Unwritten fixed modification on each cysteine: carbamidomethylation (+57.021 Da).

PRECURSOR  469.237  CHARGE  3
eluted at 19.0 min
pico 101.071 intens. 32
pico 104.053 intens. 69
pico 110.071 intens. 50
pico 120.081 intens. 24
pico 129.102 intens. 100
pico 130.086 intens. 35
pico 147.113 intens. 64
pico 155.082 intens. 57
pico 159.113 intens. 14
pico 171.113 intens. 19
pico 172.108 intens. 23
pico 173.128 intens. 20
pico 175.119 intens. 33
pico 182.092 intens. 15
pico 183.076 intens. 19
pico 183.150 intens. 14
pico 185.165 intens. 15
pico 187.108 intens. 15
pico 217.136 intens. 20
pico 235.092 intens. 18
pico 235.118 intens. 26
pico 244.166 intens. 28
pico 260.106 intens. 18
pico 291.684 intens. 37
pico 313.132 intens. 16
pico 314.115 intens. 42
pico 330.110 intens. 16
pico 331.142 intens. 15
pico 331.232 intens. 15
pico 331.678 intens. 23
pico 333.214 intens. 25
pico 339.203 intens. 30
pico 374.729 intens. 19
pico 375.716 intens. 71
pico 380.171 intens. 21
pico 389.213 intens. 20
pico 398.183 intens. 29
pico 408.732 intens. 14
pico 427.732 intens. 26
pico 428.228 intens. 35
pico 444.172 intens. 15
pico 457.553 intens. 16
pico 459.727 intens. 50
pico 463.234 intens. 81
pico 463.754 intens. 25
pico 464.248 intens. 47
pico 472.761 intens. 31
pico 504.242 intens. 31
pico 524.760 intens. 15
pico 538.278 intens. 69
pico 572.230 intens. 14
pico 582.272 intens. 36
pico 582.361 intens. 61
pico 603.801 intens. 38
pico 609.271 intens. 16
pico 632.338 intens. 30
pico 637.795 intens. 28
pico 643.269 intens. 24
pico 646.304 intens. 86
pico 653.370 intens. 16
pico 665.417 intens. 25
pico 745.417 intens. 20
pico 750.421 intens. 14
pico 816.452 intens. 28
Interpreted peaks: 101.071 a1; 104.053 imm M; 129.102 y1-18; 130.086 y1-17; 147.113 y1; 172.108 a2; 182.092 b2-18; 183.076 b2-17; 260.106 int MQ; 313.132 b3-18; 314.115 b3-17; 331.142 b3; 389.213 y3; 408.732 y7(2+); 444.172 b4-18; 463.234 precursor-18(3+); 463.754 y8-18(2+); 464.248 y8-17(2+); 472.761 y8(2+); 504.242 y4; 538.278 y9(2+); 572.230 b5-18; 603.801 y10(2+); 632.338 y5; 643.269 b6-18; 745.417 y6; 816.452 y7
Peptide: QAMMQALKDQNK - 99%
PTMs: none
Molecular formula: C57H100N18O19S2
Explained intensity: 47%
Organism: Psylliodes chrysocephalus

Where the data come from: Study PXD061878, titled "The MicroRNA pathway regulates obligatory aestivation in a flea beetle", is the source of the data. Sample organism: Psylliodes chrysocephalus. The sample: material: whole body, adult females (pool of 4). Digestion of the proteins employed trypsin. Acquisition: HCD on Q Exactive.